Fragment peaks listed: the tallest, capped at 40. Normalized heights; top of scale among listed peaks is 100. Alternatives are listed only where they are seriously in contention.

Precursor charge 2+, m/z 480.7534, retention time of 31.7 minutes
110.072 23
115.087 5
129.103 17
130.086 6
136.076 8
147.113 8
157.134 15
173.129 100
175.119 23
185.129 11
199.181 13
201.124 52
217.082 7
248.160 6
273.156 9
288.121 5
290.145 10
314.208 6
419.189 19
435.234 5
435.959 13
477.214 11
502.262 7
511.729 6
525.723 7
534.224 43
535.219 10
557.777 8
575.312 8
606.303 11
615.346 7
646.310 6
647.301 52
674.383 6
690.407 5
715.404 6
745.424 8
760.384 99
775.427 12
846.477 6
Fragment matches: y1 175.119; y2 290.145; y3 419.189; y5 647.301; y6 760.384; b2 201.124; b3 314.208; a2 173.129
Call: TVIIDEDR (99%)
Mods: none | Precursor error: -0.1 ppm | Source protein: Adhesion G-protein coupled receptor V1 (ADGRV1, Q8WXG9) | Neutral mass: 959.492 Da | Residues whose order the peaks leave open: T1-V2, I4-D5

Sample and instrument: Source organism: Homo sapiens. Peptides were generated by digestion with trypsin. Fragmentation technique: HCD.